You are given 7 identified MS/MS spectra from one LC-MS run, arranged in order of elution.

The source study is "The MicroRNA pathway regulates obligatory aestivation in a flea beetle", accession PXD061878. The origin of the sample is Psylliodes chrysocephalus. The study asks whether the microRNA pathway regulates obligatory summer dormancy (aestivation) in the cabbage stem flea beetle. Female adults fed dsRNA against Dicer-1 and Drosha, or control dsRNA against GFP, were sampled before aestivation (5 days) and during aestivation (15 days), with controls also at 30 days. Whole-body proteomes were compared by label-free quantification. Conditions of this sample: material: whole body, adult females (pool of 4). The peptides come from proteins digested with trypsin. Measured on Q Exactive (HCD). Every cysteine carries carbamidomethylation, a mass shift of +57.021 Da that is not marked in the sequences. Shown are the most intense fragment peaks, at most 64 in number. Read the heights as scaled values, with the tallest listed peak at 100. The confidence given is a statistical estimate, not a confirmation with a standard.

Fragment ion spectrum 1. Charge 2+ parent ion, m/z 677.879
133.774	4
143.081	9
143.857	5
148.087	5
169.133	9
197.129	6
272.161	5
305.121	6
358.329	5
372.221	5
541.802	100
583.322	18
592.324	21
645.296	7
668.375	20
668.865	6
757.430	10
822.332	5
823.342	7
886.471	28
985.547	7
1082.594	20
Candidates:
#1 LGTPVETQRPQK at M+1 | very strong, 99%
Order not shown by the fragments: L1-G2, T7-R9, P10-K12
Peak annotations:
133.774	4	unassigned
143.081	9	unassigned
143.857	5	unassigned
148.087	5	unassigned
169.133	9	int PV-CO
197.129	6	int PV
272.161	5	b3
305.121	6	unassigned
358.329	5	unassigned
372.221	5	y3
541.802	100	y9++
583.322	18	y10-H2O++
592.324	21	y10++
645.296	7	unassigned
668.375	20	precursor-H2O++
668.865	6	precursor-NH3++
757.430	10	y6
822.332	5	unassigned
823.342	7	unassigned
886.471	28	y7
985.547	7	y8
1082.594	20	y9

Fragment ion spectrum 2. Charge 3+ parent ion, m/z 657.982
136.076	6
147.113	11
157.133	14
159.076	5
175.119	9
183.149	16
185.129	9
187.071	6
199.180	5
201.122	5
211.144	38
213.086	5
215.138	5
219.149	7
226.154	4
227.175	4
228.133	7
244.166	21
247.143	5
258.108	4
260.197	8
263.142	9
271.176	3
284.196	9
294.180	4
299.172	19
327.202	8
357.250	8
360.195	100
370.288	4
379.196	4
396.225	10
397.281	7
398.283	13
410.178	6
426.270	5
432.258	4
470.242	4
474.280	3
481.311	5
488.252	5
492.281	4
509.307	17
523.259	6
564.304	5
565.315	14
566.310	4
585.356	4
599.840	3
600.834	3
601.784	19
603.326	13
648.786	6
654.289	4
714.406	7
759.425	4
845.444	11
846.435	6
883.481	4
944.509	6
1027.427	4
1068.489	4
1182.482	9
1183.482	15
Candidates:
#1 SGHQIM[Oxidation]GNGEVMEEVLPK at M+1 | strong, 90%
Order not shown by the fragments: S1-Q4, M6-E10, E14-V15
Peak annotations:
136.076	6	unassigned
147.113	11	y1
157.133	14	unassigned
159.076	5	unassigned
175.119	9	unassigned
183.149	16	unassigned
185.129	9	unassigned
187.071	6	unassigned
199.180	5	unassigned
201.122	5	unassigned
211.144	38	unassigned
213.086	5	unassigned
215.138	5	unassigned
219.149	7	unassigned
226.154	4	y2-H2O
227.175	4	unassigned
228.133	7	unassigned
244.166	21	y2
247.143	5	unassigned
258.108	4	unassigned
260.197	8	unassigned
263.142	9	unassigned
271.176	3	unassigned
284.196	9	unassigned
294.180	4	unassigned
299.172	19	unassigned
327.202	8	unassigned
357.250	8	y3
360.195	100	unassigned
370.288	4	unassigned
379.196	4	unassigned
396.225	10	unassigned
397.281	7	unassigned
398.283	13	unassigned
410.178	6	b4
426.270	5	unassigned
432.258	4	unassigned
470.242	4	unassigned
474.280	3	unassigned
481.311	5	unassigned
488.252	5	unassigned
492.281	4	unassigned
509.307	17	unassigned
523.259	6	b5
564.304	5	unassigned
565.315	14	unassigned
566.310	4	unassigned
585.356	4	y5
599.840	3	unassigned
600.834	3	unassigned
601.784	19	unassigned
603.326	13	unassigned
648.786	6	unassigned
654.289	4	unassigned
714.406	7	y6
759.425	4	unassigned
845.444	11	y7
846.435	6	unassigned
883.481	4	unassigned
944.509	6	y8
1027.427	4	b10
1068.489	4	unassigned
1182.482	9	unassigned
1183.482	15	unassigned

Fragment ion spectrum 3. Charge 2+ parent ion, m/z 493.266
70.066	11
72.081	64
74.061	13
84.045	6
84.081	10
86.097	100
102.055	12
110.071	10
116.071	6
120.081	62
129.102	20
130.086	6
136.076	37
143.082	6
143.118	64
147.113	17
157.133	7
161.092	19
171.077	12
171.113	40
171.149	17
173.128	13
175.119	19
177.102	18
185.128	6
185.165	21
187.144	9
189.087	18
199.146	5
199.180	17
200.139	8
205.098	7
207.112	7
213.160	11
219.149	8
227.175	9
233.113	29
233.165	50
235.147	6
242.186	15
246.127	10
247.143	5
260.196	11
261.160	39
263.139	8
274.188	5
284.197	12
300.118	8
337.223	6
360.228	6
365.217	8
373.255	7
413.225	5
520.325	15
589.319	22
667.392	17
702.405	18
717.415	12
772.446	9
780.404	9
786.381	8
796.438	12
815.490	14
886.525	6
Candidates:
#1 TSEFFVVR at M+1 | strong, 90%
Order not shown by the fragments: T1-S2
Peak annotations:
70.066	11	unassigned
72.081	64	imm. V
74.061	13	a1
84.045	6	imm. E-H2O
84.081	10	unassigned
86.097	100	unassigned
102.055	12	imm. E
110.071	10	unassigned
116.071	6	unassigned
120.081	62	imm. F
129.102	20	unassigned
130.086	6	unassigned
136.076	37	unassigned
143.082	6	unassigned
143.118	64	unassigned
147.113	17	unassigned
157.133	7	unassigned
161.092	19	a2
171.077	12	b2-H2O
171.113	40	unassigned
171.149	17	unassigned
173.128	13	unassigned
175.119	19	y1
177.102	18	unassigned
185.128	6	unassigned
185.165	21	unassigned
187.144	9	unassigned
189.087	18	b2
199.146	5	unassigned
199.180	17	unassigned
200.139	8	unassigned
205.098	7	unassigned
207.112	7	unassigned
213.160	11	unassigned
219.149	8	unassigned
227.175	9	unassigned
233.113	29	unassigned
233.165	50	unassigned
235.147	6	unassigned
242.186	15	unassigned
246.127	10	unassigned
247.143	5	unassigned
260.196	11	unassigned
261.160	39	unassigned
263.139	8	unassigned
274.188	5	y2
284.197	12	unassigned
300.118	8	b3-H2O
337.223	6	unassigned
360.228	6	unassigned
365.217	8	unassigned
373.255	7	y3
413.225	5	unassigned
520.325	15	y4
589.319	22	unassigned
667.392	17	y5
702.405	18	unassigned
717.415	12	unassigned
772.446	9	unassigned
780.404	9	unassigned
786.381	8	unassigned
796.438	12	y6
815.490	14	unassigned
886.525	6	unassigned

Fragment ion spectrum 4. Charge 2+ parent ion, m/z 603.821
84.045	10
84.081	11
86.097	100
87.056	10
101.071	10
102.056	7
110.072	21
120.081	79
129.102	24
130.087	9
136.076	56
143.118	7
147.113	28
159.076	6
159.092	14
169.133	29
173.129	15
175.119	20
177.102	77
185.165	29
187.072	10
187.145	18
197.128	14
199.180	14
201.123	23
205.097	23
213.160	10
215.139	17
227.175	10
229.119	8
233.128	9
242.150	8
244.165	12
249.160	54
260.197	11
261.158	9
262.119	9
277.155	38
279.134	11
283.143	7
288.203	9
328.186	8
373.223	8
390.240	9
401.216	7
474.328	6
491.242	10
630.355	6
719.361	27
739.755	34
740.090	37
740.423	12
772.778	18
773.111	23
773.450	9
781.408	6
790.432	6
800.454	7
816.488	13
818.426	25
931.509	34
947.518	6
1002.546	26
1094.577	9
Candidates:
#1 GFGENDLTLLK | strong, 85%
Order not shown by the fragments: G1-F2, N5-L7, T8-L9
Peak annotations:
84.045	10	imm. E-H2O
84.081	11	imm. K-NH3
86.097	100	imm. L/I
87.056	10	imm. N
101.071	10	unassigned
102.056	7	imm. E
110.072	21	unassigned
120.081	79	imm. F
129.102	24	y1-H2O
130.087	9	y1-NH3
136.076	56	unassigned
143.118	7	unassigned
147.113	28	y1
159.076	6	unassigned
159.092	14	unassigned
169.133	29	unassigned
173.129	15	unassigned
175.119	20	unassigned
177.102	77	a2
185.165	29	unassigned
187.072	10	unassigned
187.145	18	unassigned
197.128	14	unassigned
199.180	14	unassigned
201.123	23	unassigned
205.097	23	b2
213.160	10	unassigned
215.139	17	unassigned
227.175	10	unassigned
229.119	8	unassigned
233.128	9	unassigned
242.150	8	unassigned
244.165	12	unassigned
249.160	54	unassigned
260.197	11	y2
261.158	9	unassigned
262.119	9	b3
277.155	38	unassigned
279.134	11	unassigned
283.143	7	unassigned
288.203	9	unassigned
328.186	8	unassigned
373.223	8	unassigned
390.240	9	unassigned
401.216	7	unassigned
474.328	6	y4
491.242	10	unassigned
630.355	6	unassigned
719.361	27	unassigned
739.755	34	unassigned
740.090	37	unassigned
740.423	12	unassigned
772.778	18	unassigned
773.111	23	unassigned
773.450	9	unassigned
781.408	6	unassigned
790.432	6	unassigned
800.454	7	unassigned
816.488	13	y7
818.426	25	unassigned
931.509	34	unassigned
947.518	6	unassigned
1002.546	26	y9
1094.577	9	unassigned

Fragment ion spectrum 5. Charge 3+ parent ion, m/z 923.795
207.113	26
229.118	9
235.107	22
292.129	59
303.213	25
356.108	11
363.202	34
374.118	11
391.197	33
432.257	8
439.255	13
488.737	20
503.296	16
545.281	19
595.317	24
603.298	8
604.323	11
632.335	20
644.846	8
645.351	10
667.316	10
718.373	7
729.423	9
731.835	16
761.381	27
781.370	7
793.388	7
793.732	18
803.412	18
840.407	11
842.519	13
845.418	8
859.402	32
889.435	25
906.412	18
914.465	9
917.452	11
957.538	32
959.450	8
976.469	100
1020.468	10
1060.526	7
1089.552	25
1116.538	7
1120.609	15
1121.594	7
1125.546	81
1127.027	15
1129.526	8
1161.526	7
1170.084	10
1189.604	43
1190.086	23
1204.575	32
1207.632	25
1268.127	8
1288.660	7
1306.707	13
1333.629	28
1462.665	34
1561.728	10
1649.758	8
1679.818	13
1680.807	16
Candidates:
#1 SFGVKPILDYSVEEDISQEEAEKR at M+1 | very strong, 99%
Order not shown by the fragments: S1-F2, P6-I7, K23-R24
Peak annotations:
207.113	26	a2
229.118	9	int LD
235.107	22	b2
292.129	59	b3
303.213	25	y2
356.108	11	int EED-H2O
363.202	34	a4
374.118	11	int EED
391.197	33	b4
432.257	8	y3
439.255	13	int PILD
488.737	20	y8++
503.296	16	y4
545.281	19	y9++
595.317	24	b11-H2O++
603.298	8	unassigned
604.323	11	b11++
632.335	20	y5
644.846	8	b12-H2O++
645.351	10	b12-NH3++
667.316	10	y11++
718.373	7	b13++
729.423	9	b7
731.835	16	y12++
761.381	27	y6
781.370	7	y13++
793.388	7	unassigned
793.732	18	unassigned
803.412	18	unassigned
840.407	11	b15++
842.519	13	b8
845.418	8	unassigned
859.402	32	unassigned
889.435	25	y7
906.412	18	y15++
914.465	9	unassigned
917.452	11	precursor-H2O+++
957.538	32	b9
959.450	8	y8-NH3
976.469	100	y8
1020.468	10	y17++
1060.526	7	unassigned
1089.552	25	y9
1116.538	7	y19-H2O++
1120.609	15	b10
1121.594	7	unassigned
1125.546	81	y19++
1127.027	15	unassigned
1129.526	8	unassigned
1161.526	7	unassigned
1170.084	10	unassigned
1189.604	43	y20++
1190.086	23	unassigned
1204.575	32	y10
1207.632	25	b11
1268.127	8	unassigned
1288.660	7	unassigned
1306.707	13	b12
1333.629	28	y11
1462.665	34	y12
1561.728	10	y13
1649.758	8	unassigned
1679.818	13	b15
1680.807	16	b15 M+1

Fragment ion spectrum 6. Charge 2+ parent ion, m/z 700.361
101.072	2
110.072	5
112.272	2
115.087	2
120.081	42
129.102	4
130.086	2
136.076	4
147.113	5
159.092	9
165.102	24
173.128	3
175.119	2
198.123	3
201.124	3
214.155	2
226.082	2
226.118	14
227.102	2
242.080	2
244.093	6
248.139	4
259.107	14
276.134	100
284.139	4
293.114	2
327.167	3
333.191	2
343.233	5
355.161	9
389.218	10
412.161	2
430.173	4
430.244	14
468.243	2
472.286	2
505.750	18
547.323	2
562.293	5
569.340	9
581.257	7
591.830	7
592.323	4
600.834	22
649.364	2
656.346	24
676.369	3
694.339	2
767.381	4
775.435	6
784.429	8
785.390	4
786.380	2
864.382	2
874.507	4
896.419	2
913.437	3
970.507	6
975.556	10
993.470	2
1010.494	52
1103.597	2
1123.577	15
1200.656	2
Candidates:
#1 FQLPQEPEPWK at M+1 | very strong, 99%
Order not shown by the fragments: F1-Q2, Q5-E6, P7-E8
Peak annotations:
101.072	2	imm. Q
110.072	5	unassigned
112.272	2	unassigned
115.087	2	unassigned
120.081	42	imm. F
129.102	4	y1-H2O
130.086	2	y1-NH3
136.076	4	unassigned
147.113	5	y1
159.092	9	imm. W
165.102	24	unassigned
173.128	3	unassigned
175.119	2	unassigned
198.123	3	int PQ-CO
201.124	3	unassigned
214.155	2	unassigned
226.082	2	unassigned
226.118	14	int PQ
227.102	2	int EP
242.080	2	unassigned
244.093	6	unassigned
248.139	4	a2
259.107	14	b2-NH3
276.134	100	b2
284.139	4	int PW
293.114	2	unassigned
327.167	3	unassigned
333.191	2	y2
343.233	5	unassigned
355.161	9	int PQE
389.218	10	b3
412.161	2	unassigned
430.173	4	unassigned
430.244	14	y3
468.243	2	int LPQE
472.286	2	unassigned
505.750	18	y8++
547.323	2	unassigned
562.293	5	y9++
569.340	9	unassigned
581.257	7	int PQEPE
591.830	7	unassigned
592.323	4	unassigned
600.834	22	unassigned
649.364	2	unassigned
656.346	24	y5
676.369	3	unassigned
694.339	2	unassigned
767.381	4	unassigned
775.435	6	unassigned
784.429	8	unassigned
785.390	4	unassigned
786.380	2	unassigned
864.382	2	unassigned
874.507	4	unassigned
896.419	2	y7-NH3
913.437	3	y7
970.507	6	unassigned
975.556	10	unassigned
993.470	2	y8-NH3
1010.494	52	y8
1103.597	2	unassigned
1123.577	15	y9
1200.656	2	unassigned

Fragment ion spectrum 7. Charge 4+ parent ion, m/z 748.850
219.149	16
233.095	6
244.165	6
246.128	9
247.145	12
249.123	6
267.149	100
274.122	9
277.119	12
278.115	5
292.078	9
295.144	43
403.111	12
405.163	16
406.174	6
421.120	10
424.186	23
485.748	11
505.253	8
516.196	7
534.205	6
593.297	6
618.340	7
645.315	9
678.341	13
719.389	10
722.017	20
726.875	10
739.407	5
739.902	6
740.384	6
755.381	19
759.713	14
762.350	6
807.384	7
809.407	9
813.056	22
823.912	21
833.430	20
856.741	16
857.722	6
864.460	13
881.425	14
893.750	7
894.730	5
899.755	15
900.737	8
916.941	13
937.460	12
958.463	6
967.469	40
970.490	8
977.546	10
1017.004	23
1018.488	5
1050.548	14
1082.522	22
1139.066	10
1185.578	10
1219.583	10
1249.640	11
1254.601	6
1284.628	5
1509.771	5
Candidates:
#1 FFEMCLMVTADHGPAVSGAHNTIVCAR at M+1 | very strong, 99%
Order not shown by the fragments: A15-V16, S17-A19, V24-R27
Peak annotations:
219.149	16	unassigned
233.095	6	unassigned
244.165	6	unassigned
246.128	9	int CL-CO
247.145	12	unassigned
249.123	6	int FE-CO
267.149	100	a2
274.122	9	int CL
277.119	12	int FE
278.115	5	unassigned
292.078	9	int MC
295.144	43	b2
403.111	12	int EMC-H2O
405.163	16	int MCL
406.174	6	b3-H2O
421.120	10	int EMC
424.186	23	b3
485.748	11	y8++
505.253	8	y4
516.196	7	unassigned
534.205	6	int EMCL
593.297	6	y11++
618.340	7	y5
645.315	9	y19+++
678.341	13	y13++
719.389	10	y6
722.017	20	y21+++
726.875	10	y14++
739.407	5	unassigned
739.902	6	unassigned
740.384	6	unassigned
755.381	19	y15++
759.713	14	y22+++
762.350	6	unassigned
807.384	7	unassigned
809.407	9	unassigned
813.056	22	y23+++
823.912	21	y16++
833.430	20	y7
856.741	16	y24+++
857.722	6	unassigned
864.460	13	unassigned
881.425	14	y17++
893.750	7	unassigned
894.730	5	unassigned
899.755	15	y25+++
900.737	8	unassigned
916.941	13	y18++
937.460	12	unassigned
958.463	6	y19-H2O++
967.469	40	y19++
970.490	8	y8
977.546	10	unassigned
1017.004	23	y20++
1018.488	5	unassigned
1050.548	14	unassigned
1082.522	22	y21++
1139.066	10	y22++
1185.578	10	y11
1219.583	10	unassigned
1249.640	11	unassigned
1254.601	6	unassigned
1284.628	5	unassigned
1509.771	5	y15